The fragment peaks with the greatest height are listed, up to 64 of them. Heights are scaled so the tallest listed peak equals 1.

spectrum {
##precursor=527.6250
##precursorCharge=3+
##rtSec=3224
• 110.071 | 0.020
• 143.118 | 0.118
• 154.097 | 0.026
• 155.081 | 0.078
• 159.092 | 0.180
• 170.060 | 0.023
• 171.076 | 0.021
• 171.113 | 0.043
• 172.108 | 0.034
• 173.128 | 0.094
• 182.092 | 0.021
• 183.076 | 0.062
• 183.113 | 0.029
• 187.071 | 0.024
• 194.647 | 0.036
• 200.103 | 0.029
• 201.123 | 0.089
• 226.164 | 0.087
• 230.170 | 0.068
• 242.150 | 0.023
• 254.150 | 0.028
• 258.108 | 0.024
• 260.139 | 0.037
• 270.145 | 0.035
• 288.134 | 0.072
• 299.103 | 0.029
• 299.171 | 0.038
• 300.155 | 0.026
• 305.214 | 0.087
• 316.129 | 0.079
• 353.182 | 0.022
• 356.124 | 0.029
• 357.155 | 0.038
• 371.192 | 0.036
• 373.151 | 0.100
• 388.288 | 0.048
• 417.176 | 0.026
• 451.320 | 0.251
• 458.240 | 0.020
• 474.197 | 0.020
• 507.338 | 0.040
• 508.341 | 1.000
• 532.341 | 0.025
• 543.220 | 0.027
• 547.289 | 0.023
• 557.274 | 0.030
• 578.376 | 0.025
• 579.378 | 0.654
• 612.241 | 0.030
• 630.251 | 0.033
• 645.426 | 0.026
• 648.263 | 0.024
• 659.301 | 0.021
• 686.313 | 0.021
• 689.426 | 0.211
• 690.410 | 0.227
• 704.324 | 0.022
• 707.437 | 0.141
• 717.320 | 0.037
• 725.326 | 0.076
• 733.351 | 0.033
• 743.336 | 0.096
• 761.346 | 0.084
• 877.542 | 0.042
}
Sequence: LSSTWEGIQAGK[TMTpro] (prob. 0.99)
PTMs: a TMTpro tag on K12
Precursor mass error: +0.1 ppm
Intensity explained: 81%
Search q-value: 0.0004
Protein match: Transaldolase (Taldo1, Q9EQS0)
Position in protein: 143-154
Organism: Rattus norvegicus
Fragment assignments:
143.12 → int GI-CO
159.09 → imm(W)
171.11 → int GI
172.11 → int QA-CO
173.13 → a2
183.11 → b2-H2O
187.07 → int EG
200.10 → int QA
201.12 → b2
226.16 → y1^2
242.15 → int IQ
260.14 → int TW-CO
270.15 → b3-H2O
288.13 → int TW
299.17 → int GIQ
300.16 → int EGI
305.21 → intact tag
316.13 → int WE
371.19 → b4-H2O
373.15 → int WEG
417.18 → int TWE
451.32 → y1
474.20 → int TWEG
508.34 → y2
557.27 → b5-H2O
579.38 → y3
686.31 → b6-H2O
689.43 → y4-H2O
690.41 → y4-NH3
704.32 → b6
707.44 → y4
733.35 → a7
743.34 → b7-H2O
761.35 → b7
877.54 → y6

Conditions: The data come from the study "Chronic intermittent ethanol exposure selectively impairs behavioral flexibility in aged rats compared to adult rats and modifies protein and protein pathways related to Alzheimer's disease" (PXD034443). This sample is of Rattus norvegicus origin. The sample was digested using trypsin. MS/MS acquired on Q Exactive HF.